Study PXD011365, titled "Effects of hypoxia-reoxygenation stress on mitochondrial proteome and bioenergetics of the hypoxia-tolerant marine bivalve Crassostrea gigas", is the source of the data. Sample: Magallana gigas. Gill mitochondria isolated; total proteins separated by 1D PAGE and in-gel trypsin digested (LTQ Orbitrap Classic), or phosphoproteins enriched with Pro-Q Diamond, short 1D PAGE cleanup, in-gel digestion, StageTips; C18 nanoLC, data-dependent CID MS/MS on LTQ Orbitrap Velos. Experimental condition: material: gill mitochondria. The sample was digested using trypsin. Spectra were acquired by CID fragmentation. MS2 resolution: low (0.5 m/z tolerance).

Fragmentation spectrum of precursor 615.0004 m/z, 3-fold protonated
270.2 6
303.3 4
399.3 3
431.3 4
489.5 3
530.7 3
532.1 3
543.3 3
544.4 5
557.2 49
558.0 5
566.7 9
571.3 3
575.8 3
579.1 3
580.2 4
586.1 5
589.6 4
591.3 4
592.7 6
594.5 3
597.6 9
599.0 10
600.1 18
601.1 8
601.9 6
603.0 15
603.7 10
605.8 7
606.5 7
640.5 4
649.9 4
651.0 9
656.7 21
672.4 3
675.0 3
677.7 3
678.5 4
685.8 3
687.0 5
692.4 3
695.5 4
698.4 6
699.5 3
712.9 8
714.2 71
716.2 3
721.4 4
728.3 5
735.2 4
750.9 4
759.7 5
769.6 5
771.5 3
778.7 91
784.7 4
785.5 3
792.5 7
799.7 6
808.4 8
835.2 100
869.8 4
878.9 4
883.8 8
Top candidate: SSLEDIDAALIQGINKR [99%]
Mods: none; Chemical formula: C78H135N23O28; Error: -2.9 ppm; Cleavages seen: 5 of 16; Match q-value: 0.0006; Neutral mass: 1841.979 Da; Residues the ladder does not order: E4-D5, D7-N15, K16-R17
Ions assigned:
270.2 6 n/a
303.3 4 y2
399.3 3 n/a
431.3 4 n/a
489.5 3 n/a
530.7 3 n/a
532.1 3 b5
543.3 3 n/a
544.4 5 n/a
557.2 49 y15^3
558.0 5 n/a
566.7 9 n/a
571.3 3 n/a
575.8 3 n/a
579.1 3 n/a
580.2 4 n/a
586.1 5 n/a
589.6 4 n/a
591.3 4 n/a
592.7 6 n/a
594.5 3 n/a
597.6 9 n/a
599.0 10 n/a
600.1 18 y11^2
601.1 8 n/a
601.9 6 n/a
603.0 15 n/a
603.7 10 n/a
605.8 7 n/a
606.5 7 n/a
640.5 4 n/a
649.9 4 n/a
651.0 9 n/a
656.7 21 y12^2
672.4 3 n/a
675.0 3 n/a
677.7 3 n/a
678.5 4 n/a
685.8 3 n/a
687.0 5 n/a
692.4 3 n/a
695.5 4 n/a
698.4 6 n/a
699.5 3 n/a
712.9 8 n/a
714.2 71 y13^2 or b14^2
716.2 3 n/a
721.4 4 n/a
728.3 5 n/a
735.2 4 n/a
750.9 4 n/a
759.7 5 n/a
769.6 5 n/a
771.5 3 n/a
778.7 91 y14^2
784.7 4 n/a
785.5 3 n/a
792.5 7 n/a
799.7 6 n/a
808.4 8 n/a
835.2 100 y15^2 or b16^2
869.8 4 n/a
878.9 4 n/a
883.8 8 n/a